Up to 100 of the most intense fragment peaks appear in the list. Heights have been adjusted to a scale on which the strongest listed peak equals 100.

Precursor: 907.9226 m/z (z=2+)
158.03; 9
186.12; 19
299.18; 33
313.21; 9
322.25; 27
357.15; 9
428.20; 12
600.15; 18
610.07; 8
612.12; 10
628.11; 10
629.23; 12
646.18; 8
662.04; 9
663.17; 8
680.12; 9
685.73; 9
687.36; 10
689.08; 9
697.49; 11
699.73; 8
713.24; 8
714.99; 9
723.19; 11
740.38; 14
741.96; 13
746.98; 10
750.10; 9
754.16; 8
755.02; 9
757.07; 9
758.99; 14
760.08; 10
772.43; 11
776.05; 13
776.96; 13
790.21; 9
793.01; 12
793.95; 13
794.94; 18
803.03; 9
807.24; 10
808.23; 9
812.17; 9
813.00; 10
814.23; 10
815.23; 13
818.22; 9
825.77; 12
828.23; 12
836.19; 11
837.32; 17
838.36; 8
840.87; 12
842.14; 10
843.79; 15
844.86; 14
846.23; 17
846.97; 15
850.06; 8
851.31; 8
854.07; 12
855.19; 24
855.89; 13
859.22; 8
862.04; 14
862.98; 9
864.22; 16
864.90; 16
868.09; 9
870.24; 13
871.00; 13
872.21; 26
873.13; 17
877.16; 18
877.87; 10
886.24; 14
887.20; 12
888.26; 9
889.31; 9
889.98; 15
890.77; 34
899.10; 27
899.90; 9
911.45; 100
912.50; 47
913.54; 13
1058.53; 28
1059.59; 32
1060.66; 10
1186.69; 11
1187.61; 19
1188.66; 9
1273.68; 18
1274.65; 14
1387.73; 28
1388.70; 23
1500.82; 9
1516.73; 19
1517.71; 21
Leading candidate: NALENSQFPTIM(+31.99)DFR
Match confidence: 90%
Competing matches: n/a
PTMs: dioxidation on M12
Monoisotopic mass: 1813.8305 Da
Mass error: +0.1 ppm
Bonds covered: 10 of 14
Precursor neutral mass: 1813.831 Da
Order not fixed by the main ion series: N1-A2, P9-T10, M12-D13, F14-R15
Peak labels: 322.25 y2; 600.15 y4; 713.24 y5; 911.45 y7; 1058.53 y8; 1186.69 y9; 1273.68 y10; 1387.73 y11; 1516.73 y12; 758.99 y12++; 186.12 b2; 299.18 b3; 428.20 b4; 629.23 b6; 740.38 b7-NH3; 158.03 a2 or y1-NH3; 899.10 p-H2O++; 912.50 y7 isotope; 1274.65 y10 isotope; 1388.70 y11 isotope; 1517.71 y12 isotope

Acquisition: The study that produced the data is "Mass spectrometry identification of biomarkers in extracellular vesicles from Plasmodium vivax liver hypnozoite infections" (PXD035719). The sample: material: plasma extracellular vesicles. Digestion enzyme: trypsin. The spectra come from Orbitrap Fusion Lumos, and fragmentation was by HCD. Expect fragment mass errors of up to 0.5 m/z.